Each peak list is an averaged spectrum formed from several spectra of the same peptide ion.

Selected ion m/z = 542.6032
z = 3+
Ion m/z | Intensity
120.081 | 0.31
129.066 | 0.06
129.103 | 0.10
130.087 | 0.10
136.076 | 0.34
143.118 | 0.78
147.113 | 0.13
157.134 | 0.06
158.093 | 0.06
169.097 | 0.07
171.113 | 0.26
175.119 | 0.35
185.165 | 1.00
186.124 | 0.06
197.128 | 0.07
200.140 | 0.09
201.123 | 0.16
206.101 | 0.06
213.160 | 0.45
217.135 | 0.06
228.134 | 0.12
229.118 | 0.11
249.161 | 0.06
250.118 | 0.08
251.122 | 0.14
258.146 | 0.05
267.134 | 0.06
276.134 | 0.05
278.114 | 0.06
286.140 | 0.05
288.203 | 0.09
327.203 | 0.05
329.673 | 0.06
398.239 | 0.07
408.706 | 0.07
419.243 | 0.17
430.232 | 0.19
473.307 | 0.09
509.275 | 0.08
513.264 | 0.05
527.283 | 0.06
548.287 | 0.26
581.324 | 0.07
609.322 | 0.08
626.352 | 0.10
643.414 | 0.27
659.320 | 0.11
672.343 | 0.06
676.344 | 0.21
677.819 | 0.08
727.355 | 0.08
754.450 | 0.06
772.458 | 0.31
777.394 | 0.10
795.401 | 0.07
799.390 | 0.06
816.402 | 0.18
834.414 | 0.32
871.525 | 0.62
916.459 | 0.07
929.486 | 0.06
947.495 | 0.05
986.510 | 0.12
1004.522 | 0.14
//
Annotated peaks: 143.118 -> a2, 175.119 -> y1, 136.076 -> immonium Y, 834.414 -> y7, 548.287 -> y4, 171.113 -> b2, 676.344 -> y5, 816.402 -> y7-H2O, 419.243 -> y3, 1004.522 -> y9, 228.134 -> internal GLG, 986.510 -> y9-H2O, 659.320 -> y5-NH3, 777.394 -> y6, 288.203 -> y2, 408.706 -> y7-H2O²⁺, 329.673 -> y5-H2O²⁺, 929.486 -> y8-H2O, 158.093 -> y1-NH3, 258.146 -> b3, 947.495 -> y8
Peptide: GLSSNYGLGTQEMLR, confident
Calculated mass: 1624.7879 Da; Share of listed intensity explained: 40%; Cleavages seen: 11 of 14; Species: Escherichia coli

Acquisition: The specimen is from Escherichia coli. These are HCD spectra.